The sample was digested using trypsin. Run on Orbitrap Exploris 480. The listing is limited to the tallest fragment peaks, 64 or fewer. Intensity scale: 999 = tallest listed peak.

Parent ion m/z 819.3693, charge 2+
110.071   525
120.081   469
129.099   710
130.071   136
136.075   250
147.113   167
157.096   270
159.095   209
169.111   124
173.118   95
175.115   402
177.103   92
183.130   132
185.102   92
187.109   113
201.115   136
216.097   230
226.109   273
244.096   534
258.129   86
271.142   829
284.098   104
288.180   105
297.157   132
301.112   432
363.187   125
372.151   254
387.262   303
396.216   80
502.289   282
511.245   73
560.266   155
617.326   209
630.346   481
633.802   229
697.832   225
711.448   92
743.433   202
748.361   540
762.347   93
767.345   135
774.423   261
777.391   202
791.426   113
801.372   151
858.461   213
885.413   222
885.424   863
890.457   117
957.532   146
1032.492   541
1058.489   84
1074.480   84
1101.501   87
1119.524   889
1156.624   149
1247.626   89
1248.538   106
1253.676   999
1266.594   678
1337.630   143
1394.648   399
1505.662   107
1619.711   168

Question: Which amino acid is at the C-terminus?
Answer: R, arginine.

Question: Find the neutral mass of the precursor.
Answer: By the relation M = (m/z − 1.00728) × 2, M is 1636.724 Da.

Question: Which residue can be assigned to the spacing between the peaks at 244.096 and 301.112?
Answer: Delta = 57.016; match: glycine (G) (residue mass 57.021).

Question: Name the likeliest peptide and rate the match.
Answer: NEGAFSFHMDDVIR
Certainty: very strong, 99%

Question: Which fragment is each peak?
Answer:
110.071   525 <Imm-H>
120.081   469 <Imm-F>
129.099   710 <?>
130.071   136 <?>
136.075   250 <?>
147.113   167 <?>
157.096   270 <?>
159.095   209 <?>
169.111   124 <?>
173.118   95 <?>
175.115   402 <?>
177.103   92 <?>
183.130   132 <?>
185.102   92 <?>
187.109   113 <?>
201.115   136 <?>
216.097   230 <a2>
226.109   273 <?>
244.096   534 <b2>
258.129   86 <?>
271.142   829 <?>
284.098   104 <?>
288.180   105 <?>
297.157   132 <?>
301.112   432 <b3>
363.187   125 <?>
372.151   254 <b4>
387.262   303 <?>
396.216   80 <?>
502.289   282 <?>
511.245   73 <?>
560.266   155 <y9²⁺>
617.326   209 <y5>
630.346   481 <?>
633.802   229 <y10²⁺>
697.832   225 <y12²⁺>
711.448   92 <?>
743.433   202 <?>
748.361   540 <y6>
762.347   93 <y13²⁺>
767.345   135 <?>
774.423   261 <?>
777.391   202 <?>
791.426   113 <?>
801.372   151 <?>
858.461   213 <?>
885.413   222 <?>
885.424   863 <y7>
890.457   117 <?>
957.532   146 <?>
1032.492   541 <y8>
1058.489   84 <?>
1074.480   84 <?>
1101.501   87 <y9-H2O>
1119.524   889 <y9>
1156.624   149 <?>
1247.626   89 <?>
1248.538   106 <?>
1253.676   999 <?>
1266.594   678 <y10>
1337.630   143 <y11>
1394.648   399 <y12>
1505.662   107 <?>
1619.711   168 <?>

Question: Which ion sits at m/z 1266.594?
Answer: Assignment for m/z 1266.594: y10, i.e. the last 10 residues (FSFHMDDVIR), charge 1+.

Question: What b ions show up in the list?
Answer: b2, b3 and b4.

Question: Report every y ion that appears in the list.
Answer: y5, y6, y7, y8, y9, y10, y11, y12 and y13.

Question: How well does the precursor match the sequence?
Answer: Theory gives m/z 819.3725; the error is then -3.9 ppm.